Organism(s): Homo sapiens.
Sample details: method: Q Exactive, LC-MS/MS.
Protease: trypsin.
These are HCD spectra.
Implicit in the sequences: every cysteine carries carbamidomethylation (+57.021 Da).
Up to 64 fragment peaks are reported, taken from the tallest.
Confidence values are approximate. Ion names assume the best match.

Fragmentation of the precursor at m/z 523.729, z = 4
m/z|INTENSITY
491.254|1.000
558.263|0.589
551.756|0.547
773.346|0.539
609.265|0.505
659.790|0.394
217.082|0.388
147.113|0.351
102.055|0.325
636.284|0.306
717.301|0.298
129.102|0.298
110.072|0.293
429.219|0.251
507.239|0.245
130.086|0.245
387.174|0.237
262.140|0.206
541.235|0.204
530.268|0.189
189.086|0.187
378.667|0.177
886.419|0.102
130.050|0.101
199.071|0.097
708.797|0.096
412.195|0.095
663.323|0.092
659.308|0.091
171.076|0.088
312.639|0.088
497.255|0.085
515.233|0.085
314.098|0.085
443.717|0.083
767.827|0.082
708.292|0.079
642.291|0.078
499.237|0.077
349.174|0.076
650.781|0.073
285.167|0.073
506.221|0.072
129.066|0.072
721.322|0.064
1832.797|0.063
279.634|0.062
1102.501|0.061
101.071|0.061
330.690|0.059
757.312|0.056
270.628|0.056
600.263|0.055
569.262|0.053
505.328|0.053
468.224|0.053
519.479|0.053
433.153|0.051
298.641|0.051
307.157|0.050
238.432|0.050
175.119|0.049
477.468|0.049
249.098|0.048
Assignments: 558.263 = b5, 551.756 = y10(2+), 773.346 = y7, 609.265 = y11(2+), 659.790 = y12(2+), 217.082 = internal-SE, 147.113 = y1, 102.055 = immonium E, 636.284 = y6, 717.301 = y13(2+), 129.102 = y1-H2O, 110.072 = immonium H, 429.219 = b4, 507.239 = y5, 130.086 = y1-NH3, 387.174 = y7(2+), 262.140 = y2, 541.235 = b5-NH3, 530.268 = a5, 189.086 = internal-SE-CO, 378.667 = b7-H2O(2+), 886.419 = y8, 199.071 = internal-SE-H2O, 708.797 = y13-NH3(2+), 412.195 = b4-NH3, 659.308 = b6, 443.717 = y8(2+), 767.827 = y14(2+), 708.292 = y13-H2O(2+), 642.291 = b6-NH3, 499.237 = y9-H2O(2+), 349.174 = y3, 650.781 = y12-H2O(2+), 285.167 = b2, 279.634 = b5(2+), 1102.501 = y10, 101.071 = a1, 757.312 = b7-NH3, 270.628 = b5-H2O(2+), 600.263 = y11-H2O(2+), 519.479 = precursor-NH3(4+), 433.153 = internal-SETD
Proposed sequence: QRGSETDTDSEIHESASDK
Estimated probability: 0.90
Mods: none | Formula: C81H130N26O39 | Calculated mass: 2090.8988 Da | Matched intensity: 78% | Cleavages seen: 14 of 18 | Source protein: Protein PRRC2C (PRRC2C, Q9Y520) | Taxon: Homo sapiens